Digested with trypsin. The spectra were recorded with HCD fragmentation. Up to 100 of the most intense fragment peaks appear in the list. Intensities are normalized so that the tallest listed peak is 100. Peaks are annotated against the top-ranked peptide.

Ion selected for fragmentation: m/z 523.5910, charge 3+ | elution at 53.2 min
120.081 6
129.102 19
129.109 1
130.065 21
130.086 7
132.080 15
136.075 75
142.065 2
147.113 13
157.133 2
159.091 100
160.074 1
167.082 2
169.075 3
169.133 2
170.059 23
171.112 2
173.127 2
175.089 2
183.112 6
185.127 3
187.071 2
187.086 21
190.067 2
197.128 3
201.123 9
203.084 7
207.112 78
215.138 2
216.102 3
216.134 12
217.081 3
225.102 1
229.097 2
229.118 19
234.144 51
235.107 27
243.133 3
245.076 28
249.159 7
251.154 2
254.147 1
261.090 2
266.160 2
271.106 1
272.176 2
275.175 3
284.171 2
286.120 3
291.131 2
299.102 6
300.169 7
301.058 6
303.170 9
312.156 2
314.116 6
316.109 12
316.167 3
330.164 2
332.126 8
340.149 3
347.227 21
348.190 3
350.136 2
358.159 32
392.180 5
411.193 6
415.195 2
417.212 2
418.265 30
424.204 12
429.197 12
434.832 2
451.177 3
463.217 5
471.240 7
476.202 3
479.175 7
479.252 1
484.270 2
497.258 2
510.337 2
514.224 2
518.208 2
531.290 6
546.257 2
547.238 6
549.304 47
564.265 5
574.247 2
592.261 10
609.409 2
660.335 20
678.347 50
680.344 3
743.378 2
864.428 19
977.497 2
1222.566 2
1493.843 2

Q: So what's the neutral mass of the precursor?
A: 1567.751 Da. Working: subtract the proton mass 1.00728 from the m/z, then multiply by 3.

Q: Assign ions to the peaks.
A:
147.11: y1+ +K
234.14: y2+ +S
347.23: y3+ +L
418.27: y4+ +A
549.30: y5+ +M
678.35: y6+ +E
864.43: y7+ +W
235.11: b2+ +AY
348.19: b3+ +I
463.22: b4+ +D
592.26: b5+ +E
129.10: y1-H2O+
130.09: y1-NH3+
216.13: y2-H2O+
201.12: y4-NH3++
531.29: y5-H2O+
660.34: y6-H2O+
424.20: y7-NH3++
574.25: b5-H2O+
207.11: a2+
564.27: a5+
157.13: internal AL-CO
175.09: internal MA-CO
185.13: internal AL
203.08: internal MA
215.14: internal EL-CO
217.08: internal DE-CO
229.12: internal ID
243.13: internal EL
245.08: internal DE
261.09: internal EM
272.18: internal LW-CO
300.17: internal LW
314.12: internal EMA-H2O
316.17: internal MAL
332.13: internal EMA
340.15: internal IDE-H2O
358.16: internal IDE
392.18: internal YID
471.24: internal IDEL
518.21: internal WEMA
136.08: imm Y
159.09: imm W

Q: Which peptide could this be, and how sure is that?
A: AYIDELWEMALSK (secure)